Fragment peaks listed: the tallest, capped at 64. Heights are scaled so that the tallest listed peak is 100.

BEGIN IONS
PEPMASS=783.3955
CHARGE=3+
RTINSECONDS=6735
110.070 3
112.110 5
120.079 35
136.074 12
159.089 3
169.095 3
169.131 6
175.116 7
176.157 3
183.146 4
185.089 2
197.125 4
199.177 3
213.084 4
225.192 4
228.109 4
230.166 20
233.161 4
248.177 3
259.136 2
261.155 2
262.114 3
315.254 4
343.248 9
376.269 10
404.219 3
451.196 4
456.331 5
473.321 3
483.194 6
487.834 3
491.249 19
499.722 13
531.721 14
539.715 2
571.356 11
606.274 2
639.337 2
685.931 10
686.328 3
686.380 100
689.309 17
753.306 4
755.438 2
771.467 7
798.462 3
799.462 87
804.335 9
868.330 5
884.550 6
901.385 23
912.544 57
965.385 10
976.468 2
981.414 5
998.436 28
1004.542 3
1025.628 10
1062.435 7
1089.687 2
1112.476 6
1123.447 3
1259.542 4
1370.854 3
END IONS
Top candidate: [TMT6plex]-LLDDIIIFNPPDM[Oxidation]DSQTR 99%
PTMs: a TMT 6/10/11-plex tag on the N-terminus and oxidation on M13
Molecular formula: C100[13C]4H167N24[15N]O34S
Share of listed intensity explained: 83%
Bond coverage: 15 of 17
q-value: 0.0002
Protein: Ectopic P granules protein 5 homolog (Epg5, Q80TA9)
Location: 2238-2255
Organism: Mus musculus
Precursor neutral mass: 2347.165 Da
Order not fixed by the main ion series: F8-N9, Q16-T17
Marked peaks: b4 (686.38); b5 (799.46); b6 (912.54); Imm-F (120.08); y9-CH4SO (998.44); y8-CH4SO (901.39); whole tag (230.17); y4 (491.25); y6-CH4SO (689.31); y9 2+ (531.72); y9-CH4SO 2+ (499.72); b3 (571.36); y8 (965.39); b7 (1025.63); y7-CH4SO (804.34); b1 (343.25); a5 (771.47); y9 (1062.44); y1 (175.12); y10-CH4SO (1112.48); a6 (884.55); y8 2+ (483.19); y7 (868.33); b2 (456.33); y8-CH4SO 2+ (451.20); int(PD) (213.08); int(IF-CO) (233.16); y11-CH4SO (1259.54); y6 (753.31); a1 (315.25); y3 (404.22); int(FN) (262.11); y2-NH3 (259.14); y5 (606.27); int(IF) (261.16); int(PD-CO) (185.09)

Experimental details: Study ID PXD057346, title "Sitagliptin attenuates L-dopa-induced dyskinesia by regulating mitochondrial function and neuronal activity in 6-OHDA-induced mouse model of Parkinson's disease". Organism: Mus musculus. The sample was digested using trypsin. Spectra from Orbitrap Exploris 240, fragmentation method HCD.